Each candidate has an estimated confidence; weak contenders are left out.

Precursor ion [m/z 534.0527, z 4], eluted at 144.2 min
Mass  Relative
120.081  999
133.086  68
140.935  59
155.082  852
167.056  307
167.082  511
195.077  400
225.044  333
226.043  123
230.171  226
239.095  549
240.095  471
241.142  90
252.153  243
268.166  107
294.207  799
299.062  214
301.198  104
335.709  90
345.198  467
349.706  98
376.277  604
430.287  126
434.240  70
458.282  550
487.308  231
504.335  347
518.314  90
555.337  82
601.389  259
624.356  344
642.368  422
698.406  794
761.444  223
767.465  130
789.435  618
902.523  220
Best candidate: [+229.1629]-DLPSFLVPGLPS[+79.9663]PQK[+229.1629]
Match probability: 99%
Modifications: a TMT 6/10/11-plex tag on the N-terminus, phosphorylation on S12 and a TMT 6/10/11-plex tag on K15 | Formula: C91[13C]8H160N19[15N]2O28P | Mass error: +6.0 ppm | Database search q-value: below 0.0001 | Protein match: Capping protein-inhibiting regulator of actin dynamics (Cracd, Q5PR69) | Protein positions: 856-870
What each peak is: y1 (376.277); y2 (504.335); y3 (601.389); y3++ (301.198); b1 (345.198); b2 (458.282); b3 (555.337); b4 (642.368); b5 (789.435); b6 (902.523); y2-NH3 (487.308); y4-H3PO4++ (335.709); y5-H3PO4 (767.465); b4-H2O (624.356); a2 (430.287); a5 (761.444); internal PG (155.082); internal PGL (268.166); immonium F (120.081); tag ion (230.171)

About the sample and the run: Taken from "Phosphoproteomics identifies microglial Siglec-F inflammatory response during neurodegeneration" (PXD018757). Taxon: Mus musculus. Sample conditions: method: TMT labelled, phosphopeptide enrichment, LC-MS/MS. Digestion was done with trypsin. MS/MS fragmentation: HCD.